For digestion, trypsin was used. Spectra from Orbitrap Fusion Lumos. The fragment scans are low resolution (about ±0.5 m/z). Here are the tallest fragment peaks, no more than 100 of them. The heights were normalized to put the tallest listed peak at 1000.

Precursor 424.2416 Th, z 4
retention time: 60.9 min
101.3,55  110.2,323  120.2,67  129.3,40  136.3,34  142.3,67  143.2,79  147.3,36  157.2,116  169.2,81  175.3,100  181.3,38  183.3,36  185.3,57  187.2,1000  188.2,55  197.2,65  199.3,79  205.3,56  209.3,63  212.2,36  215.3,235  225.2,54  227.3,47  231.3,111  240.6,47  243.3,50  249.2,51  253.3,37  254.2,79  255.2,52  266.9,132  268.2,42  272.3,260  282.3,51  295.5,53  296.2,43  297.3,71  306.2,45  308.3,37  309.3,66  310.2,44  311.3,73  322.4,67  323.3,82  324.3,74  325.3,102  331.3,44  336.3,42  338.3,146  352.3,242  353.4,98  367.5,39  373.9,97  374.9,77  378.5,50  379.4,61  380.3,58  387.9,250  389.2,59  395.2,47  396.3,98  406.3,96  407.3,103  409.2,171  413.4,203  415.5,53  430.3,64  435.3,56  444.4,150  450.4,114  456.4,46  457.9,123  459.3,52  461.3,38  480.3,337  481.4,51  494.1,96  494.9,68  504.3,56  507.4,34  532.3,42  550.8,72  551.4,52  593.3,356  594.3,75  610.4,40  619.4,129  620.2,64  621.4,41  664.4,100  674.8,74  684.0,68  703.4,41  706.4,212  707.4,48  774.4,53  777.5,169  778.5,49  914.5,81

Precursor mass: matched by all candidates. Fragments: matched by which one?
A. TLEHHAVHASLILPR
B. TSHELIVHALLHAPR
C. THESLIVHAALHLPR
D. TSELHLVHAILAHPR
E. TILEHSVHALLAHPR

E. b and y ions matched: 12 for A, 21 for B, 17 for C, 22 for D and 29 for E.

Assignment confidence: 99%
Ions assigned: y1 +R (175.3) | y2 +P (272.3) | y3 +H (409.2) | y4 +A (480.3) | y5 +L (593.3) | y6 +L (706.4) | y7 +A (777.5) | y7^2 (389.2) | y8 +H (914.5) | y8^2 (457.9) | y11^2 +HSV (619.4) | y11^3 (413.4) | b2 +TI (215.3) | b8^2 (459.3) | y1-18 (157.2) | a2 (187.2) | b8-18^2 or y12-18^3 (450.4) | imm(H) (110.2) | y4 iso1 (481.4) | y6 iso1 (707.4) | y7 iso1 (778.5)